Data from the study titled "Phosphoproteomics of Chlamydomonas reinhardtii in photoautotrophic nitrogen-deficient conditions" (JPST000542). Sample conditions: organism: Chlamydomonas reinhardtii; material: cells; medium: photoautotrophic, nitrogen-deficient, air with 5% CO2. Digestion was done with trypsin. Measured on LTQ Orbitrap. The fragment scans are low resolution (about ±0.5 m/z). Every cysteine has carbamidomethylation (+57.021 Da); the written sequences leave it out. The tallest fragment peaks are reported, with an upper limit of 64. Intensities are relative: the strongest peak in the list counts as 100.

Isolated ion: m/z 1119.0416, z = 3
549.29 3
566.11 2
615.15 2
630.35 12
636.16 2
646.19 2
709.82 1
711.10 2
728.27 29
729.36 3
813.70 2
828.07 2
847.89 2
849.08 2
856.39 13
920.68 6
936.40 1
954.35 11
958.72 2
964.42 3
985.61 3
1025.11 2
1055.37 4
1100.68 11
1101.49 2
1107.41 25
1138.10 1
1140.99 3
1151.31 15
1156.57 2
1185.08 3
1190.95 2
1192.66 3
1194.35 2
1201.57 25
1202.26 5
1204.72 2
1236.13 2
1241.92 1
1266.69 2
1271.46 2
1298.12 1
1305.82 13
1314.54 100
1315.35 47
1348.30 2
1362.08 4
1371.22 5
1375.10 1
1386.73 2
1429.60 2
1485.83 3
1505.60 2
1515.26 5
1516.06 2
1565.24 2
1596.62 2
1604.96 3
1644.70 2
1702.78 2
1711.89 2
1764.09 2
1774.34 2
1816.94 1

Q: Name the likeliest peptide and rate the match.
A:
1) M[Oxidation]GT[Phospho]NDLPETTDDEEGDDDDDDDEDEEEAK | 0.99

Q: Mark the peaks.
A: 615.15 (b5) | 630.35 (b6-H3PO4) | 728.27 (b6) | 729.36 (b6 13C) | 813.70 (b14-H2O++) | 828.07 (y14++) | 856.39 (y15++ or b8-H3PO4) | 920.68 (y16++) | 954.35 (b8) | 964.42 (y8) | 985.61 (y17++) | 1055.37 (b9) | 1100.68 (y19++) | 1151.31 (y20++) | 1194.35 (y10) | 1201.57 (y21++) | 1271.46 (b11) | 1305.82 (y23-H2O++ or y23-NH3++) | 1314.54 (y23++) | 1362.08 (y24-H2O++) | 1371.22 (y24++) | 1386.73 (b12) | 1485.83 (y26++) | 1644.70 (b14)

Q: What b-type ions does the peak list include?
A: b5, b6, b8, b9, b11, b12 and b14.

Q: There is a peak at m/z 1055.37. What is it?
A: That's b9 at m/z 1055.37, in other words the first 9 residues (MGTNDLPET), charge 1+.

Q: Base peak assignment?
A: m/z 1314.54: y23++, the last 23 residues (PETTDDEEGDDDDDDDEDEEEAK), charge 2+.

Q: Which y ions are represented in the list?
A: y8, y10, y14, y16, y17, y19, y20, y21, y23, y24 and y26.